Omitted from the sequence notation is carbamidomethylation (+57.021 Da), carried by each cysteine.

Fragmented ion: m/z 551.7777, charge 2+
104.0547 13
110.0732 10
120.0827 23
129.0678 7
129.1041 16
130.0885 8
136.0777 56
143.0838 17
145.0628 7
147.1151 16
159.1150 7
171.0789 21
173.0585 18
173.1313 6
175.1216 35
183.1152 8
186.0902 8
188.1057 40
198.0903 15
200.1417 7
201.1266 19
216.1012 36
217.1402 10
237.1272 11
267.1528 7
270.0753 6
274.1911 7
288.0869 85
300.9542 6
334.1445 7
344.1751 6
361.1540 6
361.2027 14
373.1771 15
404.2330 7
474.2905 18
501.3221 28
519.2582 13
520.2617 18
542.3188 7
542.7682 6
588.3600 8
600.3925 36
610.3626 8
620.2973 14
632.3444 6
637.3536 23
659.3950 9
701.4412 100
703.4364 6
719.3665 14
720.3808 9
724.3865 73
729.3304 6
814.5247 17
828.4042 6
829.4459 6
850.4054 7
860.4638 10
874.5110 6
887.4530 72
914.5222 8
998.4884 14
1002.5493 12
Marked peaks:
y1 +R 175.1216
y2 +W 361.2027
y3 +L 474.2905
y4 +Y 637.3536
y5 +S 724.3865
y6 +Y 887.4530
b2 +NT 216.1012
y2-NH3 344.1751
b2-H2O 198.0903
b3-H2O 361.1540
a2 188.1057
p-H2O++ 542.7682
immonium Y 136.0777
Proposed peptides:
1) NTYSYLWR [0.99]
Molecular formula: C52H71N13O14 | Calculated monoisotopic mass: 1101.5243 Da | Precursor mass error: +15.0 ppm | Explained intensity: 35% | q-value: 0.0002 | Measured neutral mass: 1101.541 Da

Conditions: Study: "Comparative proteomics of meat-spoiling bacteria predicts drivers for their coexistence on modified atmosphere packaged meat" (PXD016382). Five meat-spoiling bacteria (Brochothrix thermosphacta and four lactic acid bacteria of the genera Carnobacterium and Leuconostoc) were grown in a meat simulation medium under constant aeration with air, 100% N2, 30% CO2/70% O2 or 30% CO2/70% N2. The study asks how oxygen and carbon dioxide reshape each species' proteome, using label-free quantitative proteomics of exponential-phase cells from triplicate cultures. Experimental condition: material: bacterial cells; medium: meat simulation medium; time: exponential growth phase. Digestion of the proteins employed trypsin. MS instrument: Q Exactive HF-X | fragmentation: HCD.